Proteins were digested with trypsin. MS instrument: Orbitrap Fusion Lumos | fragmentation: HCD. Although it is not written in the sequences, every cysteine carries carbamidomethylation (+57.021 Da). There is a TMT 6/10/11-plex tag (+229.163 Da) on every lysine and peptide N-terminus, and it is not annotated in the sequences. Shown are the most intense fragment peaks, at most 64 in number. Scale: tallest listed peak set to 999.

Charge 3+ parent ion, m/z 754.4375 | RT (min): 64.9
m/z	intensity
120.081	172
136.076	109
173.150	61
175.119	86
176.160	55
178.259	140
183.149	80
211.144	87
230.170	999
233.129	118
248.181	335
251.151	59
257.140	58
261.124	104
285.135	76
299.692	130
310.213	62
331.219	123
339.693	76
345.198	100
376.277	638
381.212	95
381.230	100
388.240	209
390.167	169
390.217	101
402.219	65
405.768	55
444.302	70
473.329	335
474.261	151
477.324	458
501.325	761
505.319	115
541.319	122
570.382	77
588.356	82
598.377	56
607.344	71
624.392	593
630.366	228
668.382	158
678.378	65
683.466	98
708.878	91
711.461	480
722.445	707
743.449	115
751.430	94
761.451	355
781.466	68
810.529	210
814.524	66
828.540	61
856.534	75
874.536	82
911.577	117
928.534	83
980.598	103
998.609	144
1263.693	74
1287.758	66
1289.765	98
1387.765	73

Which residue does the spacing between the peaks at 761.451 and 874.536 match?
The spacing comes out at 113.085. That corresponds to leucine or isoleucine (L/I), residue mass 113.084.

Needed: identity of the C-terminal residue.
The residue is lysine (K).

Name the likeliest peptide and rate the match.
1. TGIPIVTSPYEIHFTK [secure]

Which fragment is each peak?
120.081 imm F
136.076 imm Y
183.149 int(IP-CO)
211.144 int(IP)
230.170 whole tag
233.129 int(PY-CO)
251.151 int(IH)
257.140 int(HF-CO)
261.124 int(PY)
285.135 int(HF)
310.213 int(PIV)
331.219 b1
376.277 y1
381.230 y4^2+
388.240 b2
390.167 int(PYE)
473.329 a3
477.324 y2
501.325 b3
570.382 a4
598.377 b4
624.392 y3
683.466 a5
711.461 b5
761.451 y4
810.529 b6
874.536 y5
911.577 b7
928.534 y14-H2O^2+
980.598 b8-H2O
998.609 b8
1263.693 y8
1387.765 b11